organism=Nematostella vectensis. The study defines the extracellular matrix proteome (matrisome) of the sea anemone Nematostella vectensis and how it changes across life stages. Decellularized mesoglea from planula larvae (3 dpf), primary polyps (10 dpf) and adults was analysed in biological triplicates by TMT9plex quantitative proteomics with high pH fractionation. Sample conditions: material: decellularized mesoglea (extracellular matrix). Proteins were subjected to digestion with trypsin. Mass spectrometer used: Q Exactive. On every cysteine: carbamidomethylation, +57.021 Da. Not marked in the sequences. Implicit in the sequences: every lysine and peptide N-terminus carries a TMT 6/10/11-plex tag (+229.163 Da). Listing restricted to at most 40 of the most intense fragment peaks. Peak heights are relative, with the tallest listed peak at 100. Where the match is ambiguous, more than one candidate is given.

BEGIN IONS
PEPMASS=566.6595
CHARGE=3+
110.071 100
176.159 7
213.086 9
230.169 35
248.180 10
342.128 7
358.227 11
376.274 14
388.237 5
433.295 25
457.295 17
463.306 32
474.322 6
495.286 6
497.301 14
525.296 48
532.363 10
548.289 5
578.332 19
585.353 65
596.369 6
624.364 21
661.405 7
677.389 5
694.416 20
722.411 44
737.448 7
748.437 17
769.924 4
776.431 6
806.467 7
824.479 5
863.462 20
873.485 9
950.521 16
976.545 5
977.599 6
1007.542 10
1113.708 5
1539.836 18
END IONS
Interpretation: QVQHLDGLDSK, high
Calculated mass: 1696.9514 Da
Error: +3.1 ppm
Share of listed intensity explained: 62%
Bond coverage: 10 of 10
Species: Nematostella vectensis
Observed mass: 1696.957 Da
Residues the ladder does not order: none
Identified fragments:
mz,ion
110.071,imm H
230.169,intact tag
358.227,b1
376.274,y1
457.295,b2
463.306,y2
578.332,y3
585.353,b3
694.416,a4
722.411,b4
748.437,y5
863.462,y6
950.521,b6
976.545,y7
1007.542,b7